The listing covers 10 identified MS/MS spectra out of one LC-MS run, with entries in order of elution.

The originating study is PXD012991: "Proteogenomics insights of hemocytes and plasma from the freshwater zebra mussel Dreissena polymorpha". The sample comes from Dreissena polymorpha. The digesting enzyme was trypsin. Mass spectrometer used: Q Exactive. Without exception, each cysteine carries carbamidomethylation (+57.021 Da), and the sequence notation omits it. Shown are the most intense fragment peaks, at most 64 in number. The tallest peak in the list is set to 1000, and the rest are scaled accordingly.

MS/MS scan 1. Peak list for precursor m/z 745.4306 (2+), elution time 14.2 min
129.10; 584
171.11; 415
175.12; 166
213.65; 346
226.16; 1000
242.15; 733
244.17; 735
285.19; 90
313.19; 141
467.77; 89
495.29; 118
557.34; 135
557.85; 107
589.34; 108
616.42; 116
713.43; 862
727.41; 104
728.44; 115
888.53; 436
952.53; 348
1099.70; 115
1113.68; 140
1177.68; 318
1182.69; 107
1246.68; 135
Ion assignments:
y(1)-18: 129.10
b(2): 171.11
y(2)-18: 226.16
b(3): 242.15
y(2): 244.17
a(4): 285.19
b(4): 313.19
y(5)-64: 495.29
y(11)-64^2: 557.34
y(11)^2: 589.34
p-64^2: 713.43
y(9)-64: 888.53
y(9): 952.53
y(11)-64: 1113.68
y(11): 1177.68
b(13)-64: 1182.69
Sequence: VAAAPKPKPAPAM[+15.9949]PK
Confidence: good, 90%
Calculated monoisotopic mass: 1488.8487 Da; From protein: Microtubule-associated protein futsch (DPMN_103399, A0A9D4H9P8); Order not shown by the fragments: V1-A2, P5-K6, P7-M13, P14-K15

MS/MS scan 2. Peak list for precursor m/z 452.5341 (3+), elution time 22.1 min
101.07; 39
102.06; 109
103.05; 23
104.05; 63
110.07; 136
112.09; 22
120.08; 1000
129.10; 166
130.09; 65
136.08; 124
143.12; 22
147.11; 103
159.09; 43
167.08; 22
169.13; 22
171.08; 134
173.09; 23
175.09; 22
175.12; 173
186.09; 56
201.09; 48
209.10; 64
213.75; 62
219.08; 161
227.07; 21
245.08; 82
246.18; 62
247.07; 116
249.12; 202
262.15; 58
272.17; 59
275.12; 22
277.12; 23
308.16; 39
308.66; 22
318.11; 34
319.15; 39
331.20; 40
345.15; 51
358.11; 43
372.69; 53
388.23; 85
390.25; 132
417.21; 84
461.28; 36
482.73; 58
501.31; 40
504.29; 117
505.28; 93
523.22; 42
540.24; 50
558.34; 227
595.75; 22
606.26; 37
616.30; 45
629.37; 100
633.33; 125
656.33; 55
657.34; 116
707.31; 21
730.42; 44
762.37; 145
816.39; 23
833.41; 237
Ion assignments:
Q immonium: 101.07
E immonium: 102.06
M immonium: 104.05
R-17 immonium: 112.09
F immonium: 120.08
int. AE-28: 173.09
y(1): 175.12
int. AE: 201.09
int. DM-28: 219.08
int. ED-18: 227.07
int. ED: 245.08
int. DM: 247.07
a(2): 249.12
y(2): 262.15
b(2): 277.12
y(5)-18^2: 308.16
y(5)-17^2: 308.66
int. DMA: 318.11
y(6)-18^2: 372.69
y(3): 390.25
y(7)^2: 417.21
y(8)^2: 482.73
y(4): 505.28
y(9)^2: 540.24
y(10)-18^2: 595.75
y(5)-17: 616.30
y(5): 633.33
y(6): 762.37
y(7)-17: 816.39
y(7): 833.41
Sequence: FEDMAEQDKSR
Confidence: firm, 99%
Calculated monoisotopic mass: 1354.5823 Da; From protein: HMG box domain-containing protein (DPMN_112028, A0A9D4QPJ6); Order not shown by the fragments: F1-E2
Apparently also in the isolation window: HAQGETTAGINVR (3+), giving b(2) 209.10, y(3) 388.23, y(4) 501.31, b(5) 523.22, y(5) 558.34, y(6) 629.37, y(7) 730.42

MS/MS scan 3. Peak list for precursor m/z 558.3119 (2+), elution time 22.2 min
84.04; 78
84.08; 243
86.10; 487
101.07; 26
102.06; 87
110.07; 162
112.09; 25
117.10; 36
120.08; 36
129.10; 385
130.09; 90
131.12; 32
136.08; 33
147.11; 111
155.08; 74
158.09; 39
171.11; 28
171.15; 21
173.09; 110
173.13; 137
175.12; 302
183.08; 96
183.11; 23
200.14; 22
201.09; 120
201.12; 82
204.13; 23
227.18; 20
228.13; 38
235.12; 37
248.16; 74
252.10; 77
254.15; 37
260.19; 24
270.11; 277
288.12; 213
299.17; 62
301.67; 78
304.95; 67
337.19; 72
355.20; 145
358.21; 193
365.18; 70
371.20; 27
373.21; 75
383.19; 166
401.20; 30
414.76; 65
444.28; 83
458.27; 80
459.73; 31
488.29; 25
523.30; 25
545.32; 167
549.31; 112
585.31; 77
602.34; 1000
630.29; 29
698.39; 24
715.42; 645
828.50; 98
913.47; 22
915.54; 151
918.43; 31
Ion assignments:
E-18 immonium: 84.04
K-17 immonium: 84.08
L/I immonium: 86.10
Q immonium: 101.07
a(1): 102.06
R-17 immonium: 112.09
y(1)-17: 158.09
int. LG: 171.11
a(2): 173.09
int. SL-28: 173.13
y(1): 175.12
b(2)-18: 183.08
int. SL-18: 183.11
b(2): 201.09
int. SL: 201.12
int. LL: 227.18
int. LGG: 228.13
b(3)-18: 270.11
b(3): 288.12
y(6)^2: 301.67
y(7)^2: 358.21
int. GGQK: 371.20
a(4): 373.21
b(4)-18: 383.19
b(4): 401.20
y(8)^2: 414.76
y(9)^2: 458.27
y(4): 488.29
y(5): 545.32
p-18^2: 549.31
y(6)-17: 585.31
y(6): 602.34
y(7)-17: 698.39
y(7): 715.42
y(8): 828.50
y(9): 915.54
Sequence: EASLLGGGQKR
Confidence: firm, 99%
Calculated monoisotopic mass: 1114.6095 Da; From protein: Uncharacterized protein (DPMN_132493, A0A9D4FTZ2); Order not shown by the fragments: E1-A2, G8-K10

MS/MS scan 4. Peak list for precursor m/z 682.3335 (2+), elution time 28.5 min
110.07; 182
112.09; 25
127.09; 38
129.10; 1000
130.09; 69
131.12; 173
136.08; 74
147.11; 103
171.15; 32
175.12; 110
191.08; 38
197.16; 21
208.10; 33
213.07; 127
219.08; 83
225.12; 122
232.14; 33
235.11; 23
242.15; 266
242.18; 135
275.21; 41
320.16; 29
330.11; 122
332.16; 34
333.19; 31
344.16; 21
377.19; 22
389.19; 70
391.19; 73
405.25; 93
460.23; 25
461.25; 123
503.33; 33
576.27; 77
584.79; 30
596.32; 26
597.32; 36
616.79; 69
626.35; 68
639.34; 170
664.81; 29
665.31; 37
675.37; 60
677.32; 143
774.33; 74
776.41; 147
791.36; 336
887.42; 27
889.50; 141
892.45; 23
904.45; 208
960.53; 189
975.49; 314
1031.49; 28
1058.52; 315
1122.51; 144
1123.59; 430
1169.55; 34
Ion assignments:
R-17 immonium: 112.09
y(1): 175.12
b(2)-17: 225.12
y(2): 232.14
b(2): 242.15
int. M[+15.9949]AL: 332.16
y(3): 333.19
b(3): 389.19
b(4): 460.23
y(4): 461.25
y(5): 576.27
y(11)-18^2: 616.79
y(6): 677.32
y(7)-17: 774.33
y(7): 791.36
y(8)-17: 887.42
y(8): 904.45
y(9): 975.49
b(9): 1031.49
y(10)-64: 1058.52
y(10): 1122.51
Sequence: LQM[+15.9949]ALNTDQTGR
Confidence: firm, 99%
Calculated monoisotopic mass: 1362.6562 Da; From protein: Protein DD3-3 (DPMN_035789, A0A9D4MAC3); Order not shown by the fragments: L1-Q2
Apparently also in the isolation window: LKYALTGDEVKK (2+), giving y(1) 147.11, b(2) 242.18, y(2) 275.21, b(3) 405.25, y(7) 776.41, y(8) 889.50, y(9) 960.53

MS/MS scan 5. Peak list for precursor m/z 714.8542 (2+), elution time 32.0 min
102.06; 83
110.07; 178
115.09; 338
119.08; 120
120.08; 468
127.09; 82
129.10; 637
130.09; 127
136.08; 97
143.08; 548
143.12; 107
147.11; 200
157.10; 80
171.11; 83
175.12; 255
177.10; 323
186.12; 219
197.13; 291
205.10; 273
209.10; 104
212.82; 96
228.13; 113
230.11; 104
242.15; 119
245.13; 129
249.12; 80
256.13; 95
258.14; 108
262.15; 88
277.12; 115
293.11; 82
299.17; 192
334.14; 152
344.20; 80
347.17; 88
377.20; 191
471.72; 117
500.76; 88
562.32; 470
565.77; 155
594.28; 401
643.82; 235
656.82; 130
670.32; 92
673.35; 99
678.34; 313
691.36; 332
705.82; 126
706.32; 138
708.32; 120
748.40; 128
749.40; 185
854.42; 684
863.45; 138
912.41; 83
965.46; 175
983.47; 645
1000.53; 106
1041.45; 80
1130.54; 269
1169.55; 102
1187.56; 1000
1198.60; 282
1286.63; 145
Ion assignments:
E immonium: 102.06
a(2): 115.09
F immonium: 120.08
y(1)-18: 129.10
y(1)-17: 130.09
Y immonium: 136.08
b(2): 143.08
int. AV-28: 143.12
y(1): 147.11
int. VG: 157.10
int. AV: 171.11
int. GF-28: 177.10
int. GK: 186.12
int. GF: 205.10
int. AVG: 228.13
b(3): 242.15
int. FE-28: 249.12
y(2)-18: 258.14
int. FE: 277.12
int. EY: 293.11
b(4): 299.17
int. GFE: 334.14
y(3): 377.20
y(5): 562.32
y(9)^2: 565.77
y(10)^2: 594.28
y(11)^2: 643.82
y(12)-18^2: 670.32
y(6)-18: 673.35
y(6): 691.36
y(7): 854.42
y(8)-18: 965.46
y(8): 983.47
y(9): 1130.54
y(10)-18: 1169.55
y(10): 1187.56
y(11): 1286.63
Sequence: AAVGFEYEGKTEK
Confidence: firm, 99%
Calculated monoisotopic mass: 1427.6933 Da; From protein: SH3 domain-containing protein (DPMN_053026, A0A9D4CMY5); Order not shown by the fragments: G9-K10, T11-E12

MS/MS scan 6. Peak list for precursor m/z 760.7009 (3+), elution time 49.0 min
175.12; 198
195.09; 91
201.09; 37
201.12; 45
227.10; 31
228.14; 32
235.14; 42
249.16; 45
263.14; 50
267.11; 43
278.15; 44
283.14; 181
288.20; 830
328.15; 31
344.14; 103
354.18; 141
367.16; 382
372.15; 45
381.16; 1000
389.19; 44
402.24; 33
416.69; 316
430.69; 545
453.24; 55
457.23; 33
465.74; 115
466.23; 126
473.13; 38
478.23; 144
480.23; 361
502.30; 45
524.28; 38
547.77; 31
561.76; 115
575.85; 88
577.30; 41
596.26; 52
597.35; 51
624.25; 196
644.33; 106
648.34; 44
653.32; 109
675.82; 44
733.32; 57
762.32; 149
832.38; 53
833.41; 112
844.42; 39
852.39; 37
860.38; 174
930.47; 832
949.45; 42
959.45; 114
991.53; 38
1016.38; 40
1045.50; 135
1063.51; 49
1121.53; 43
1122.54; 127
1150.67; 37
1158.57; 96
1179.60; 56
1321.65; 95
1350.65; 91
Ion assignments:
b(2): 195.09
int. AE: 201.09
int. VY-28: 235.14
int. VY: 263.14
y(2): 278.15
int. PGQ: 283.14
int. PGQA: 354.18
b(6)-18^2: 372.15
b(6)^2: 381.16
y(3)-18: 389.19
b(7)^2: 430.69
int. PGQAV: 453.24
y(9)-17^2: 457.23
y(9)^2: 465.74
y(4): 478.23
b(8)^2: 480.23
b(9)^2: 561.76
y(5): 577.30
a(5): 596.26
b(5): 624.25
y(6): 648.34
a(7): 832.38
b(7): 860.38
y(9): 930.47
b(8): 959.45
y(10): 1045.50
y(19)-17^2: 1063.51
y(11): 1158.57
y(12): 1321.65
Sequence: HGHYEHVVYIDPGQAVAEMK
Confidence: firm, 99%
Calculated monoisotopic mass: 2279.0793 Da; From protein: Uncharacterized protein (DPMN_117771, A0A9D4JPL9); Order not shown by the fragments: H1-G2, H3-E5, P12-Q14, A17-E18, M19-K20

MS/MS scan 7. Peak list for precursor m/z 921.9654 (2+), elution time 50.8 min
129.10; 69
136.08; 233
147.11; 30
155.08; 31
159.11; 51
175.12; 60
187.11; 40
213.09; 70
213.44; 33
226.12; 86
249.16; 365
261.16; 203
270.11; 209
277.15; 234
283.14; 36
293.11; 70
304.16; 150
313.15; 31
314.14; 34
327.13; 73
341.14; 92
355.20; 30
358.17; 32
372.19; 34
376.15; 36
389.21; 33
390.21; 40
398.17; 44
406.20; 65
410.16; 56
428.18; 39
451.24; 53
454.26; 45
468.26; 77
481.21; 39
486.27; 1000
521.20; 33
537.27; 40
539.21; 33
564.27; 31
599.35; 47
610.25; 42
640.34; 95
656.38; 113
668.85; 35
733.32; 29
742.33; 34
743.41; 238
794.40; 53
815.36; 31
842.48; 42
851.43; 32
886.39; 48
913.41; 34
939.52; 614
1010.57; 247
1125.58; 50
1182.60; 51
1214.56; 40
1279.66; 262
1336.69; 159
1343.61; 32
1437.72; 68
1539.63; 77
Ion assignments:
y(1)-18: 129.10
Y immonium: 136.08
y(1): 147.11
int. GP: 155.08
y(2)-17: 187.11
int. PQ: 226.12
a(2): 249.16
y(3): 261.16
int. PGD: 270.11
b(2): 277.15
int. PQG: 283.14
int. YE: 293.11
int. TGPG: 313.15
int. GPGD: 327.13
int. PGDA: 341.14
int. APVS: 355.20
y(4)-17: 372.19
y(4): 389.21
b(3): 406.20
int. PVSGL: 454.26
y(5): 486.27
int. PGDAPV: 537.27
b(5): 564.27
y(6): 599.35
y(14)^2: 640.34
y(7): 656.38
y(15)^2: 668.85
y(8): 743.41
b(8)-18: 815.36
y(9): 842.48
b(9)-18: 886.39
y(10): 939.52
y(11): 1010.57
y(12): 1125.58
y(13): 1182.60
y(14): 1279.66
y(15): 1336.69
y(16): 1437.72
Sequence: LYETGPGDAPVSGLPQGGK
Confidence: firm, 99%
Calculated monoisotopic mass: 1841.9159 Da; From protein: RNA helicase (DPMN_135998, A0A9D4JDD9); Order not shown by the fragments: L1-Y2

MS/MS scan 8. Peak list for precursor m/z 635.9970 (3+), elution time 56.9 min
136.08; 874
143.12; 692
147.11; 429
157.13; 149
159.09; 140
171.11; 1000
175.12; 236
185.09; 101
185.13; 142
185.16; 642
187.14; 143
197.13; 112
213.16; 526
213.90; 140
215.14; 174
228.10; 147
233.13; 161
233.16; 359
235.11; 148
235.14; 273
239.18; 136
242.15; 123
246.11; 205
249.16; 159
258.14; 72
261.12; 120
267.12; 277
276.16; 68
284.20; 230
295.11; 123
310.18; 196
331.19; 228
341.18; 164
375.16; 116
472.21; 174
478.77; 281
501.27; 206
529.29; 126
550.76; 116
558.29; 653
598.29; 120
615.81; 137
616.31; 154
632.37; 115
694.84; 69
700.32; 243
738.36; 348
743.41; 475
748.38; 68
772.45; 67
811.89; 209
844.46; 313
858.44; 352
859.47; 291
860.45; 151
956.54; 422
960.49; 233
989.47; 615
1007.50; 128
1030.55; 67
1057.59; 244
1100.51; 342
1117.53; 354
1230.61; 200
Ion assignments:
a(2): 143.12
y(1): 147.11
int. AL-28: 157.13
b(2): 171.11
int. AL: 185.13
int. TL-28: 187.14
int. TL-18: 197.13
int. TL: 215.14
int. SGT-18: 228.10
int. FS: 235.11
int. LQ: 242.15
int. SGT: 246.11
y(2)-18: 258.14
y(2): 276.16
b(3): 284.20
y(4): 501.27
y(10)-17^2: 550.76
y(5): 558.29
y(11)^2: 615.81
y(11)^2+i: 616.31
y(13)^2: 694.84
y(14)^2: 738.36
y(7): 743.41
y(15)^2: 811.89
y(8): 858.44
y(9): 989.47
y(10)-17: 1100.51
y(10): 1117.53
y(11): 1230.61
Sequence: VALFSGTLQMDGKGPQEK
Confidence: firm, 99%
Calculated monoisotopic mass: 1904.9666 Da; From protein: glycine--tRNA ligase (DPMN_058679, A0A9D4C2M6); Order not shown by the fragments: V1-A2, G6-T7, G12-K13, P15-Q16

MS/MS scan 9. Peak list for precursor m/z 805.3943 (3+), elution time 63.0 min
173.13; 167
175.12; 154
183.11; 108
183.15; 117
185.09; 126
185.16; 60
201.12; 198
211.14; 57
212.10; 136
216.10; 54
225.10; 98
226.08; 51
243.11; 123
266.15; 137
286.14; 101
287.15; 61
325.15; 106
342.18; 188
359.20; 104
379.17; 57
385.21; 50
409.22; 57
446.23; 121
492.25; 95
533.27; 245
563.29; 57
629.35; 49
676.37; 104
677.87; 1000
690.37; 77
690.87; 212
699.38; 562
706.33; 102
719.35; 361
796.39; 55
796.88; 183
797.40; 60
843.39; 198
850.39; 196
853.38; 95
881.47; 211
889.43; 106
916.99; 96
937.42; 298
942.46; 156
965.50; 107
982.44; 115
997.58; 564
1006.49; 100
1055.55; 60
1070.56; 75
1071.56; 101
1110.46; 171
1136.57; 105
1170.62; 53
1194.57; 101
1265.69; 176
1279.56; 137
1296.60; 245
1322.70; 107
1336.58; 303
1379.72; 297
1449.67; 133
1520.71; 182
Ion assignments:
a(2): 173.13
y(1): 175.12
b(2)-18: 183.11
b(2): 201.12
y(3)-17: 342.18
y(3): 359.20
int. PGSH: 379.17
b(4)-18: 385.21
int. SHIA: 409.22
y(4): 446.23
int. PGSHI: 492.25
y(5): 533.27
int. PGSHIA: 563.29
y(6): 719.35
y(7): 850.39
y(8): 937.42
b(10): 965.50
y(19)^2: 1006.49
y(11): 1279.56
y(12): 1336.58
y(13): 1449.67
y(14): 1520.71
Sequence: VTTTPGSHIALGPNMSMWSSPSR
Confidence: firm, 99%
Calculated monoisotopic mass: 2413.1518 Da; From protein: DZIP3-like HEPN domain-containing protein (DPMN_171247, A0A9D4IFE0); Order not shown by the fragments: V1-T2, P5-I9, P13-M15, P21-S22

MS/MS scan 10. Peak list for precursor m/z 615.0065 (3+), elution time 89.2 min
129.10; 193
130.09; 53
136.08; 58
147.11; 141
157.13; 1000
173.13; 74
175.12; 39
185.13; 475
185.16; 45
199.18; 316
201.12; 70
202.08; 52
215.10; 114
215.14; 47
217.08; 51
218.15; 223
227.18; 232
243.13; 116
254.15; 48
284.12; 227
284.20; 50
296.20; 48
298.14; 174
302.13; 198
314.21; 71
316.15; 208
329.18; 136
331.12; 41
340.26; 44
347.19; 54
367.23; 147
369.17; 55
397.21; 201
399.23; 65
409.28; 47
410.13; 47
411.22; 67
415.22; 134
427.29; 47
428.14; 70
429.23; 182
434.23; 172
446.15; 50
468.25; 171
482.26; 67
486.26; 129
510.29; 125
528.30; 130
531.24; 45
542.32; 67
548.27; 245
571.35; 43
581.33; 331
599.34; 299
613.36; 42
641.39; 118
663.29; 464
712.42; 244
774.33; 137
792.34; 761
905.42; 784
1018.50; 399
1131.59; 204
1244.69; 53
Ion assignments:
y(1)-18: 129.10
y(1)-17: 130.09
y(1): 147.11
a(2): 157.13
b(2): 185.13
int. II-28: 199.18
y(2)-17: 201.12
int. NS: 202.08
int. VD: 215.10
int. IE-28: 215.14
int. SE: 217.08
y(2): 218.15
int. II: 227.18
int. IE: 243.13
int. VDS-18: 284.12
b(3): 284.20
int. SII-18: 296.20
int. DSI-18: 298.14
int. VDS: 302.13
int. SII: 314.21
int. DSI: 316.15
y(3)-18: 329.18
int. NSE: 331.12
int. III: 340.26
y(3): 347.19
b(4): 399.23
int. IVDS: 415.22
int. SIII: 427.29
int. DSII: 429.23
y(4): 434.23
int. EDNS: 446.15
b(5)-18: 468.25
b(5): 486.26
y(5)-17: 531.24
y(5): 548.27
a(6): 571.35
b(6)-18: 581.33
b(6): 599.34
y(6): 663.29
b(7): 712.42
y(7)-18: 774.33
y(7): 792.34
y(8): 905.42
y(9): 1018.50
y(10): 1131.59
y(11): 1244.69
Sequence: AIVDSIIIIIEDNSEAK
Confidence: firm, 99%
Calculated monoisotopic mass: 1841.9986 Da; From protein: Coatomer subunit gamma (DPMN_129937, A0A9D4JYQ5); Order not shown by the fragments: A1-I2